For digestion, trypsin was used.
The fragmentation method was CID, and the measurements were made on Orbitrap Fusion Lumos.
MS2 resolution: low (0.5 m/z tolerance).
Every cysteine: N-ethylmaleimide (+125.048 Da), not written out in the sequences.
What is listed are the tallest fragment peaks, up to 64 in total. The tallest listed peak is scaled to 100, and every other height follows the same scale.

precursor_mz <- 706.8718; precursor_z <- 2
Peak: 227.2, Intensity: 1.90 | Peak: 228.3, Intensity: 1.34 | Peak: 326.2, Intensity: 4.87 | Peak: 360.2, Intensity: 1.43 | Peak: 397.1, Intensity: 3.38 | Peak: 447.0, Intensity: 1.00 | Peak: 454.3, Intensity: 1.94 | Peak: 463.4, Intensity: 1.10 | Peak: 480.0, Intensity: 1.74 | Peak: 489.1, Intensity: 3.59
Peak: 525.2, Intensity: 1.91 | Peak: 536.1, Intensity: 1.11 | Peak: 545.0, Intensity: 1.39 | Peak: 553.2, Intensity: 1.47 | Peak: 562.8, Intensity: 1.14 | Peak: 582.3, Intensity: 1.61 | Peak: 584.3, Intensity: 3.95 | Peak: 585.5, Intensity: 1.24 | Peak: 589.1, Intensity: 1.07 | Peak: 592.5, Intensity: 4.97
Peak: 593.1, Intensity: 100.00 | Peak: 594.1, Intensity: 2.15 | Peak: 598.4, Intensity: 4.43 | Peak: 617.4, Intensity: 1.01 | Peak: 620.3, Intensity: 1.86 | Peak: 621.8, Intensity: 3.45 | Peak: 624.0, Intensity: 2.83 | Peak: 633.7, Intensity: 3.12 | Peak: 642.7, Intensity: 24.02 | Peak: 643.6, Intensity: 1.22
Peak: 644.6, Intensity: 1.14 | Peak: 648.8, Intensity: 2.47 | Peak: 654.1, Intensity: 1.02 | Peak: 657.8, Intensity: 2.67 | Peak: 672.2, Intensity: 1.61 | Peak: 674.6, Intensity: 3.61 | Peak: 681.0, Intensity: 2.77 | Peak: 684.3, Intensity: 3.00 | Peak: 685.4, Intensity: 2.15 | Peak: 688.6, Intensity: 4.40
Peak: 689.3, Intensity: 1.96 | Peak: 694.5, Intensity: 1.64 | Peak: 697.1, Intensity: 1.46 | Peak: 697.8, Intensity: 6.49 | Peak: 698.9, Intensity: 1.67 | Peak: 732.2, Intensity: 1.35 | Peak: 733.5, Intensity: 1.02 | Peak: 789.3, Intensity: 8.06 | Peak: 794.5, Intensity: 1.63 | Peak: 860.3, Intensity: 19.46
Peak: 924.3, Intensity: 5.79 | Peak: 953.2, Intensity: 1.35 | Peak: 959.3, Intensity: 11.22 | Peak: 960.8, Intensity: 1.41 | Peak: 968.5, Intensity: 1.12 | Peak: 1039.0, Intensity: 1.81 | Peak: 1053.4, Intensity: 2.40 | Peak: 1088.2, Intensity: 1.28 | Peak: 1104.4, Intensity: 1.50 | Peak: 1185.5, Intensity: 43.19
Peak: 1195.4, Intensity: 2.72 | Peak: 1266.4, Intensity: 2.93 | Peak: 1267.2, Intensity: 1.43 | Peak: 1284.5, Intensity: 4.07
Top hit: KVPEVAGQDEAAAK, 0.99
Modified residues: none | Formula: C60H101N17O22 | Theoretical neutral mass: 1411.7307 Da | Explained intensity: 70% | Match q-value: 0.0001 | Measured neutral mass: 1411.729 Da | Order taken from the database: P3-E4, G7-D9, A13-K14
Fragment matches: 489.1 y5; 789.3 y8; 860.3 y9; 959.3 y10; 1185.5 y12; 593.1 y12^2+; 1284.5 y13; 642.7 y13^2+; 924.3 b9; 1053.4 b10; 1195.4 b12; 584.3 y12-18^2+; 697.8 prec-18^2+